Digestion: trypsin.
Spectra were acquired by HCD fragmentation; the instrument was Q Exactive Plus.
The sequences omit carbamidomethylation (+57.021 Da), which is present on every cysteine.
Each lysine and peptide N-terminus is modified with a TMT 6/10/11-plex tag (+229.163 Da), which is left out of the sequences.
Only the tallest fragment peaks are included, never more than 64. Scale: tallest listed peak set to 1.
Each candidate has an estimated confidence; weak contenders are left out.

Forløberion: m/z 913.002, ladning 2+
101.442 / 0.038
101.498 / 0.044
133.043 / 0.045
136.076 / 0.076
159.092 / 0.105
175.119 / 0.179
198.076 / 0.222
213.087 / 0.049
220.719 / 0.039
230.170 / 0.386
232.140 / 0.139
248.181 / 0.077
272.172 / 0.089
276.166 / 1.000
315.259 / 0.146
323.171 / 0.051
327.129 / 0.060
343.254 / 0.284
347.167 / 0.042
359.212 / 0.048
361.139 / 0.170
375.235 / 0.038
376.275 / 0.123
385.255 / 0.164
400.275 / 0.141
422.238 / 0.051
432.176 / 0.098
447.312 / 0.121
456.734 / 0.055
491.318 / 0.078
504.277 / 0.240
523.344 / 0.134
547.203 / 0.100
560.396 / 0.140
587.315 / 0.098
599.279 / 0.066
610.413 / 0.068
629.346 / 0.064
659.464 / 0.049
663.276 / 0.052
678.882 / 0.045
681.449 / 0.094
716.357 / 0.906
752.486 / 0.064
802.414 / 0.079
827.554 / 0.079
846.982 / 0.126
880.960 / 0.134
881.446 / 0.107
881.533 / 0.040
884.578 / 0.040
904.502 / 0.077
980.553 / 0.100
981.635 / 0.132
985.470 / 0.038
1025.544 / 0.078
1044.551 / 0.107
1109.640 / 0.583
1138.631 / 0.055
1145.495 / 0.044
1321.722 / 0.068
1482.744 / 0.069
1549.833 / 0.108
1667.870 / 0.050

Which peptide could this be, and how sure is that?
IGPLAAELDPDLDTR (very high, 99%)

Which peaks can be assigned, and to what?
276.166 = y2; 716.357 = y6; 1109.640 = b9; 230.170 = whole tag; 343.254 = b1; 504.277 = y4; 175.119 = y1; 315.259 = a1; 400.275 = b2; 1549.833 = b13; 681.449 = b5; 1482.744 = y14; 1321.722 = b11; 610.413 = b4; 752.486 = b6; 213.087 = int DP; 881.533 = b7

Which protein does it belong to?
Alpha-2-macroglobulin family protein (E8L03_03960, A0ABX6NE97), residues 1385 to 1399; number of other genes with the same peptide: 1.

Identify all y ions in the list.
y1, y2, y4, y6 and y14.

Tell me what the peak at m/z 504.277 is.
It is y4 at m/z 504.277: the last 4 residues (LDTR), charge 1+.

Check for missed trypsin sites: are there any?
None.